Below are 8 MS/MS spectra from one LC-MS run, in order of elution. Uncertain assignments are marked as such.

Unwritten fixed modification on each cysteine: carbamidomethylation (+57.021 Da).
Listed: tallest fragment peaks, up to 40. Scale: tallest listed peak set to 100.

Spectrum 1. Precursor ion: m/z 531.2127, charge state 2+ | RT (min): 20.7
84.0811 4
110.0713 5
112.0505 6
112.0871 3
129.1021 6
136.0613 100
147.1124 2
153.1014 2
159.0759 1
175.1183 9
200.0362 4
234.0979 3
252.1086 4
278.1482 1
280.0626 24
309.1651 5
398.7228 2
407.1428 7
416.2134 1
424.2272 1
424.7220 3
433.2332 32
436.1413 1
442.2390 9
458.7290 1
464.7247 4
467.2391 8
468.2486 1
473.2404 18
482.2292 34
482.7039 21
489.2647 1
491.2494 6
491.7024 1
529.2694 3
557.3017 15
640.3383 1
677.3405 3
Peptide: unknown

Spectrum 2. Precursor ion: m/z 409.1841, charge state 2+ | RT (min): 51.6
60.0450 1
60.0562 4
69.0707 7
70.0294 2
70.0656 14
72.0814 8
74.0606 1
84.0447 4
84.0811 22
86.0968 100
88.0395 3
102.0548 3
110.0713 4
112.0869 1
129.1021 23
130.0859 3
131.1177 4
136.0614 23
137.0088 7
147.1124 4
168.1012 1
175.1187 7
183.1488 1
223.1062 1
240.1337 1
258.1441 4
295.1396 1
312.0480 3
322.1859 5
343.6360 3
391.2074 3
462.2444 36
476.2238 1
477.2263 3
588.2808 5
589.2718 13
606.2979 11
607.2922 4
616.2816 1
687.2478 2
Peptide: unassigned

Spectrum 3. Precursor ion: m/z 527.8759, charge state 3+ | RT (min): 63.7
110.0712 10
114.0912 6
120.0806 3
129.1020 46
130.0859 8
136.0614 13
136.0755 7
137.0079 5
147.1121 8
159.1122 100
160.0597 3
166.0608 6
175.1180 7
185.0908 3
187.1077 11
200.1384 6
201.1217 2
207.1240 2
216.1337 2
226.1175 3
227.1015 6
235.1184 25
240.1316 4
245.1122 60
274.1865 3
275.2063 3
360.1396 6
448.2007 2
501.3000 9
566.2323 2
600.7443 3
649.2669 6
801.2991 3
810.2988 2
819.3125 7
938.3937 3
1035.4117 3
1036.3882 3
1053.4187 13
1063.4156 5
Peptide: not identified

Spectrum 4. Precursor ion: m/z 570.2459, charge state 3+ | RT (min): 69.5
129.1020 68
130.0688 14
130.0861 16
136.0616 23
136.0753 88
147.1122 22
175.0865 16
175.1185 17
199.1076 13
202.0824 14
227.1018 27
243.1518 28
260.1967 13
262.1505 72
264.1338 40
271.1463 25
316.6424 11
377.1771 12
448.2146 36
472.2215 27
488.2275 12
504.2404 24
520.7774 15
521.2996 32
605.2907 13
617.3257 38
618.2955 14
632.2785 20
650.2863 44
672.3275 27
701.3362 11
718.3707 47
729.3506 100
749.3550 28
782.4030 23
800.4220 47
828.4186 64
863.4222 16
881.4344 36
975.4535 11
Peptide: no confident match

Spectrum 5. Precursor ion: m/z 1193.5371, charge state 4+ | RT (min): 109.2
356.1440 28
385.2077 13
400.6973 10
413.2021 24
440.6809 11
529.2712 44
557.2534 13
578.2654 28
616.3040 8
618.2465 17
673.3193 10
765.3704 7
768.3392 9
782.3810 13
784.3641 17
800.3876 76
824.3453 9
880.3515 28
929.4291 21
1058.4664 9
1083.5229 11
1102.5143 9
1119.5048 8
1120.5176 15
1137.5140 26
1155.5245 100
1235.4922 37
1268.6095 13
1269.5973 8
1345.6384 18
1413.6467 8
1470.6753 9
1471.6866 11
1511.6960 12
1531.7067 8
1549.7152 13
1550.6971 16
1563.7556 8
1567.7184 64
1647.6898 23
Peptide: unidentified

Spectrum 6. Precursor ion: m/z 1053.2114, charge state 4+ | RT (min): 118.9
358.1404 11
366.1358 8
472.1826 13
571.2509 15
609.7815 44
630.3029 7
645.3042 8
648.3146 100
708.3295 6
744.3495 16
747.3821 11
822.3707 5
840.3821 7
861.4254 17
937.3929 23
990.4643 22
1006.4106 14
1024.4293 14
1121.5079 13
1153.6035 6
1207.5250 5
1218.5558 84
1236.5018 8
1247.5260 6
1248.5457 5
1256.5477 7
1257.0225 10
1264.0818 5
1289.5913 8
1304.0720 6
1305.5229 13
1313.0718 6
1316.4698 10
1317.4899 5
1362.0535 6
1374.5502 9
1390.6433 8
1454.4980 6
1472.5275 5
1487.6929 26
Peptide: SVYSDRGGDSPDS(ph)S(ph)PEEQKSVIEIPTAPMENVPSTESK, 50% or SVYSDRGGDSPDSS(ph)PEEQKS(ph)VIEIPTAPMENVPSTESK, 20% or SVYSDRGGDS(ph)PDSS(ph)PEEQKSVIEIPTAPMENVPSTESK, 10%
Localization is not certain.
Ion assignments for the leading candidate:
358.1404 11 internal PME
366.1358 8 ?
472.1826 13 internal PMEN
571.2509 15 internal PMENV
609.7815 44 y11++
630.3029 7 y6-H2O
645.3042 8 y12++
648.3146 100 y6
708.3295 6 b6
744.3495 16 y14++
747.3821 11 y7
822.3707 5 b8
840.3821 7 ?
861.4254 17 y8
937.3929 23 b9
990.4643 22 y9
1006.4106 14 b10-H2O
1024.4293 14 b10
1121.5079 13 y10
1153.6035 6 ?
1207.5250 5 ?
1218.5558 84 y11
1236.5018 8 b12
1247.5260 6 ?
1248.5457 5 ?
1256.5477 7 ?
1257.0225 10 ?
1264.0818 5 ?
1289.5913 8 y12
1304.0720 6 ?
1305.5229 13 ?
1313.0718 6 b24-H3PO4++
1316.4698 10 ?
1317.4899 5 ?
1362.0535 6 b24++
1374.5502 9 ?
1390.6433 8 y13
1454.4980 6 ?
1472.5275 5 b14-H3PO4
1487.6929 26 y14

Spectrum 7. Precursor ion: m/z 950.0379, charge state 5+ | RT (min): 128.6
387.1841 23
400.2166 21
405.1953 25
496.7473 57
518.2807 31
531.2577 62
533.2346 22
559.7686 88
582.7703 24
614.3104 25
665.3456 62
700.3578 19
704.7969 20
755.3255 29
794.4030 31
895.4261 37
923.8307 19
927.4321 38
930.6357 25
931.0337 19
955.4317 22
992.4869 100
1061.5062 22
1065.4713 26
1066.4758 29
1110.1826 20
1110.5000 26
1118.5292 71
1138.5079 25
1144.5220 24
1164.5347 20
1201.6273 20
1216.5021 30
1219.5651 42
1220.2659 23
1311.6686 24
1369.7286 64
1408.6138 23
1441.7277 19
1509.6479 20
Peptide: no reliable match

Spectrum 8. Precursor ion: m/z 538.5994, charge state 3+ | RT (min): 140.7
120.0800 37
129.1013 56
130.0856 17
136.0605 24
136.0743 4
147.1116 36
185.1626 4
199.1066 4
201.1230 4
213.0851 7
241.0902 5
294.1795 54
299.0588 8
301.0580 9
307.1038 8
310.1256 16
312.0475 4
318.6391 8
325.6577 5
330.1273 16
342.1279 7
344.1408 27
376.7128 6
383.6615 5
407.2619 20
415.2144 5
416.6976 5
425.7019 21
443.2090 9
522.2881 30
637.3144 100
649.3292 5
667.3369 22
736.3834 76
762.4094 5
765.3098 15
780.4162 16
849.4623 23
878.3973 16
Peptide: no confident match

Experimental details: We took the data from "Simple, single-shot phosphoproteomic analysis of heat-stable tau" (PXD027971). Organisms in this study: Macaca mulatta and Rattus norvegicus. Recorded for this sample: material: dorsolateral prefrontal cortex; time: 7 years of age; age group: young; extract: heat-stable fraction, TiO2 phosphopeptide enrichment. Enzymatic digestion was performed using trypsin. The mass spectrometer used for acquisition was Q Exactive.